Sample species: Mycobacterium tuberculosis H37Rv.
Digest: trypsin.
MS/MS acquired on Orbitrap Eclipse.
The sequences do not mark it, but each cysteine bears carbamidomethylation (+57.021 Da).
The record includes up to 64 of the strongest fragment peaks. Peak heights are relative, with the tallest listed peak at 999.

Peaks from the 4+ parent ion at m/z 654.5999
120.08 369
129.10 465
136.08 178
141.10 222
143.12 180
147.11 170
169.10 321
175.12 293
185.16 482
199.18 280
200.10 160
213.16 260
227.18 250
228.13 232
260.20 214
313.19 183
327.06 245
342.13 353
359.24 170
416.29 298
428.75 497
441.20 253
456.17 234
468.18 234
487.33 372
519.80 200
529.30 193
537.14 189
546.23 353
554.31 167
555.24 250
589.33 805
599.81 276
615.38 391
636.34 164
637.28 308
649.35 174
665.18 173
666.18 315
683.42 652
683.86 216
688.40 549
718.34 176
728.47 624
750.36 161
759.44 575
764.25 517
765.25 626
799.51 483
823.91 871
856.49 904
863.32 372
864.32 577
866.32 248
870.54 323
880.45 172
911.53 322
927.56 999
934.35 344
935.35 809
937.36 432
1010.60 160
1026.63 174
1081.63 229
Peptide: IVAAAHPHLQCVSFDLPAVTEIAR
Probability correct: 0.90
Intensity explained: 31% | Bond coverage: 11 of 23 | Protein's organism: Mycobacterium tuberculosis | Order not shown by the fragments: I1-V2, A3-Q10, S13-D15, T20-E21, I22-A23
Assignments:
120.08 369 immonium F
129.10 465 ?
136.08 178 ?
141.10 222 ?
143.12 180 ?
147.11 170 ?
169.10 321 ?
175.12 293 y1
185.16 482 a2
199.18 280 ?
200.10 160 ?
213.16 260 b2
227.18 250 ?
228.13 232 ?
260.20 214 ?
313.19 183 int. VAAA
327.06 245 ?
342.13 353 ?
359.24 170 y3
416.29 298 ?
428.75 497 y8++
441.20 253 ?
456.17 234 ?
468.18 234 ?
487.33 372 ?
519.80 200 b10++
529.30 193 ?
537.14 189 ?
546.23 353 ?
554.31 167 ?
555.24 250 ?
589.33 805 y5
599.81 276 b11++
615.38 391 ?
636.34 164 ?
637.28 308 ?
649.35 174 b12++
665.18 173 ?
666.18 315 ?
683.42 652 ?
683.86 216 b13-H2O++
688.40 549 y6
718.34 176 ?
728.47 624 ?
750.36 161 ?
759.44 575 y7
764.25 517 ?
765.25 626 ?
799.51 483 ?
823.91 871 b15++
856.49 904 y8
863.32 372 ?
864.32 577 ?
866.32 248 ?
870.54 323 ?
880.45 172 b16++
911.53 322 ?
927.56 999 ?
934.35 344 ?
935.35 809 ?
937.36 432 ?
1010.60 160 ?
1026.63 174 ?
1081.63 229 ?